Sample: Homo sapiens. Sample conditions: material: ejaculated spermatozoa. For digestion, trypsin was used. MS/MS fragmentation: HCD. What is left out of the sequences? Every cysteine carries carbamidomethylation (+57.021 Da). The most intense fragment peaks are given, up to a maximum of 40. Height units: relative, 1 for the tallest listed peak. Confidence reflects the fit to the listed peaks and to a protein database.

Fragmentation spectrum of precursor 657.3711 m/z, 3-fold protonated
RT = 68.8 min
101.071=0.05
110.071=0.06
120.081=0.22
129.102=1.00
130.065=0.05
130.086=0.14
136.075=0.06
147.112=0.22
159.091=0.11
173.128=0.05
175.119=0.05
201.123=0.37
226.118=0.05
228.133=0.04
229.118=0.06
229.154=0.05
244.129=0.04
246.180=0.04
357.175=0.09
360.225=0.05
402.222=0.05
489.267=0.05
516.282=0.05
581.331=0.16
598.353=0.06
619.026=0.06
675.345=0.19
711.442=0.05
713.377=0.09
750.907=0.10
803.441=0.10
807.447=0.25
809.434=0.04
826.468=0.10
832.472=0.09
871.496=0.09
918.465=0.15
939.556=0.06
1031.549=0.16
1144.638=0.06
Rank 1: DLKLENLLLDKWENVK 99%
PTMs: none
Calculated monoisotopic mass: 1969.0884 Da
Precursor mass error: +1.5 ppm
Bonds covered: 14 of 15
From protein: Testis-specific serine/threonine-protein kinase 4 (TSSK4, Q6SA08)
Peaks accounted for: 129.102 [y1-H2O]; 130.086 [y1-NH3]; 147.112 [y1]; 159.091 [W immonium]; 201.123 [a2]; 228.133 [int NL]; 229.118 [b2]; 229.154 [y2-NH3]; 244.129 [int DK]; 246.180 [y2]; 357.175 [int LEN]; 360.225 [y3]; 402.222 [y6++]; 489.267 [y4]; 516.282 [y8++]; 581.331 [b5-H2O]; 619.026 [y15+++]; 675.345 [y5]; 713.377 [b6]; 750.907 [y12++]; 803.441 [y6]; 807.447 [y13++]; 809.434 [b7-NH3]; 826.468 [b7]; 871.496 [y14++]; 918.465 [y7]; 939.556 [b8]; 1031.549 [y8]; 1144.638 [y9]